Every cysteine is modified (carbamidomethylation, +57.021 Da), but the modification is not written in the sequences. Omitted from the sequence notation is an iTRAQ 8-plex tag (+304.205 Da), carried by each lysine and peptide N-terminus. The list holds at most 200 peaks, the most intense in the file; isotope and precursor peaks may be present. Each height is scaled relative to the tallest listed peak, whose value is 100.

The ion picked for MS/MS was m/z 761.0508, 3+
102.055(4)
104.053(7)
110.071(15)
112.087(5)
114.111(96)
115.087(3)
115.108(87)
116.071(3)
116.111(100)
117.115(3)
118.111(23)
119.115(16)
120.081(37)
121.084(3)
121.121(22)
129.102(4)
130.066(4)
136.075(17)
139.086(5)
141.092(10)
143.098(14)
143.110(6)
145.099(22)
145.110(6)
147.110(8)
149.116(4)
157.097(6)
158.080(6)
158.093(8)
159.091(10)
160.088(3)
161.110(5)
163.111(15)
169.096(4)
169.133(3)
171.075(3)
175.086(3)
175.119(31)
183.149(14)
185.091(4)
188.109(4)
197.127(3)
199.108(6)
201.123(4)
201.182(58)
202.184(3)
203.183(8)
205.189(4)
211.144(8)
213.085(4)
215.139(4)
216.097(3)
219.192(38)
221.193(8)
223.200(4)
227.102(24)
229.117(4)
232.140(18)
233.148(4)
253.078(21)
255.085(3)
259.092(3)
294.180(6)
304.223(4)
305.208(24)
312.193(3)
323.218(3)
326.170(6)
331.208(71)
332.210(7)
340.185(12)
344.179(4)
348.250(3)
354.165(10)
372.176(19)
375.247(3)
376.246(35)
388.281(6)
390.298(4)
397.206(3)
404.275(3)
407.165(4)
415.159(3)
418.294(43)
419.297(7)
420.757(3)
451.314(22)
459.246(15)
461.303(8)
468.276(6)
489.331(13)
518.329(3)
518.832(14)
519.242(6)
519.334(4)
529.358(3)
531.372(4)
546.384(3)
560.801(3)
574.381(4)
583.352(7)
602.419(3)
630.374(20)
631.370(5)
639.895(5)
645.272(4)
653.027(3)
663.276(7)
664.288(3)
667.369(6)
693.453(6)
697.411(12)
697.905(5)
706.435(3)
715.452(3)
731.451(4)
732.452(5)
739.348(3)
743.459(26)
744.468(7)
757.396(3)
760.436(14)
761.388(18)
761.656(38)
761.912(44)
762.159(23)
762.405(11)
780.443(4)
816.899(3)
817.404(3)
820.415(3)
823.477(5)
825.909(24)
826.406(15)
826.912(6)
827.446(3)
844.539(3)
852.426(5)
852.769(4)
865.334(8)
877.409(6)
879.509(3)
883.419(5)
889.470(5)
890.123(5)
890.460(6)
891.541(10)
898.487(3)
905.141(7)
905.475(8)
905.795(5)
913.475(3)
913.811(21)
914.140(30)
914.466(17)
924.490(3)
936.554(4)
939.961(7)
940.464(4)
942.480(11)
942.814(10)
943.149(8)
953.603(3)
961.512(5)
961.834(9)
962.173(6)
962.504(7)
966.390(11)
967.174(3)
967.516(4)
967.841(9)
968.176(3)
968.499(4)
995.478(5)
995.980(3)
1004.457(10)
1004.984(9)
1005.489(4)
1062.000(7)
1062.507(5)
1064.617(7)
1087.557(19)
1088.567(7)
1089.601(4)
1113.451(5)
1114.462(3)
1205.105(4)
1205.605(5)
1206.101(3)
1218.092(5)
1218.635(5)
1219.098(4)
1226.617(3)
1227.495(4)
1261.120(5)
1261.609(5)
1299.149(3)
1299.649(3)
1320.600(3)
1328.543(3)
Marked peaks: 175.119 y1+, 232.140 y2+, 663.276 y5+, 865.334 y7+, 966.390 y8+, 1113.451 y9+, 1227.495 y10+, 1328.543 y11+, 418.294 b1+, 630.374 b3+, 743.459 b4+, 953.603 b6+, 158.093 y1-NH3+, 645.272 y5-H2O+, 390.298 a1+, 112.087 imm(R-NH3), 159.091 imm(W), 114.111 reporter ion, 115.108 reporter ion, 116.111 reporter ion, 117.115 reporter ion, 118.111 reporter ion, 119.115 reporter ion, 121.121 reporter ion, 419.297 b1+ isotope, 744.468 b4+ isotope, 1114.462 y9+ isotope
Likeliest peptide: LPDLPITNFTSDW(+15.99)NDGR
Conf.: 70%
Other candidates: other (confidence 30%)
Neutral mass: 2280.131 Da

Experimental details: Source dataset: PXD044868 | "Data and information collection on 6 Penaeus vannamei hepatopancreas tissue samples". Organism(s): Penaeus vannamei. The sample: material: hepatopancreas; treatment: white spot syndrome virus infection; time: 12 h post infection. Proteins were cut into peptides with trypsin. Instrument for these spectra: Q Exactive HF.